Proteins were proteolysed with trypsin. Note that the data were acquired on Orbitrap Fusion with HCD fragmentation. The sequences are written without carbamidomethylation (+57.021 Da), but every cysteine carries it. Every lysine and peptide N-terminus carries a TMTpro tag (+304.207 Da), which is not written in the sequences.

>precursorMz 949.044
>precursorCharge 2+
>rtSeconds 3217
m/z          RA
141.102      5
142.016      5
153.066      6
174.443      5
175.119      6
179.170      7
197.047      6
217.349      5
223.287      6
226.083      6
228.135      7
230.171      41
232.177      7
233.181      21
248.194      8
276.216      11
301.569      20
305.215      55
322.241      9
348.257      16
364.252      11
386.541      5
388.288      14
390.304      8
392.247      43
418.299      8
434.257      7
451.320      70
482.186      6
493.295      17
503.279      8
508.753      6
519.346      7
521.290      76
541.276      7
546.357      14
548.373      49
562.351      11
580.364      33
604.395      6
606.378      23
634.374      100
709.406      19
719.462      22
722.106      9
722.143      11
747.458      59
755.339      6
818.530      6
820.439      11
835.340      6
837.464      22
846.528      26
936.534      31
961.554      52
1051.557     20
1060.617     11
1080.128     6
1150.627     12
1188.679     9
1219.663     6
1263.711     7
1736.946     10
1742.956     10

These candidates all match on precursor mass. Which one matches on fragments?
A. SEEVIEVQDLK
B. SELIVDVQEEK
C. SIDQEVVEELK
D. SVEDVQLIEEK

B = SELIVDVQEEK. Tally of matched b and y ions: 3 for A, 16 for B, 2 for C and 5 for D.

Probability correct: 99%
Peak assignments: 228.14 [int(VQ)]; 305.22 [cleaved tag]; 364.25 [a1]; 392.25 [b1]; 451.32 [y1]; 493.30 [a2]; 503.28 [b2-H2O]; 521.29 [b2]; 562.35 [y2-H2O]; 580.36 [y2]; 606.38 [a3]; 634.37 [b3]; 709.41 [y3]; 719.46 [a4]; 747.46 [b4]; 818.53 [a5]; 820.44 [y4-NH3]; 837.46 [y4]; 846.53 [b5]; 936.53 [y5]; 961.55 [b6]; 1051.56 [y6]; 1060.62 [b7]; 1150.63 [y7]; 1188.68 [b8]; 1263.71 [y8]